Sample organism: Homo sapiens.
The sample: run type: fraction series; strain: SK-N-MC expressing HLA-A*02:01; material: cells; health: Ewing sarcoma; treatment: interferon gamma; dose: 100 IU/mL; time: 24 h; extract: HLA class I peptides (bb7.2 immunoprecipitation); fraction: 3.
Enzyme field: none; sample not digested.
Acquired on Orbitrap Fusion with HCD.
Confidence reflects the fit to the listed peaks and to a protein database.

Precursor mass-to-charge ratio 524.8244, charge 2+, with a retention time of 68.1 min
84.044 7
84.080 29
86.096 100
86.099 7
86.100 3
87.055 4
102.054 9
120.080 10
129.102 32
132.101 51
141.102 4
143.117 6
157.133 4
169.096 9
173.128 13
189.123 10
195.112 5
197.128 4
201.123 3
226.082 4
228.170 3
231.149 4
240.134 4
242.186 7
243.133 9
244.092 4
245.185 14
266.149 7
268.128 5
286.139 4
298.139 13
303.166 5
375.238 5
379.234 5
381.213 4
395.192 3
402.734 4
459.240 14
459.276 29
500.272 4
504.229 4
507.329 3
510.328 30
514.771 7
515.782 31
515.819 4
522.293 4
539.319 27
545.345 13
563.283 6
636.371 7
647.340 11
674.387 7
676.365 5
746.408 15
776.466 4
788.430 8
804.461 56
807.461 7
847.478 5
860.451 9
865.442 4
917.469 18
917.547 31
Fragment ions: {"y1": 132.101, "y2": 245.185, "y5": 510.328, "y8": 807.461, "b2": 242.186, "b5": 539.319, "b6": 636.371, "b8": 804.461, "b8^2+": 402.734, "b9": 917.547, "b9^2+": 459.276, "b5-NH3": 522.293, "a8": 776.466, "precursor-H2O^2+": 515.819, "int PA-CO": 141.102, "int PA": 169.096, "int PP": 195.112, "int PPA": 266.149, "int PAE": 298.139, "int PPAL": 379.234, "int PAEP": 395.192, "int PAEPPA": 563.283, "immonium E-H2O": 84.044, "immonium K-NH3": 84.080, "immonium L/I": 86.096, "immonium E": 102.054}
Best match: KLPAEPPALL
Est. probability: 0.99
Not ruled out: none
Modified residues: none | Elemental formula: C50H85N11O13 | Monoisotopic mass: 1047.6328 Da | Intensity explained: 61% | Bond coverage: 5 of 9 | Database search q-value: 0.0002 | From protein: A-kinase anchor protein 1, mitochondrial (AKAP1, Q92667) | Species: Homo sapiens | Stretches of unproven order: K1-L2, P3-E5, P7-A8
Looks chimeric with: KLEEFVNGL/2 at m/z 524.79, with y2 189.123, y3 303.166, b4 500.272, b5 647.340, b6 746.408, b7 860.451, b8 917.469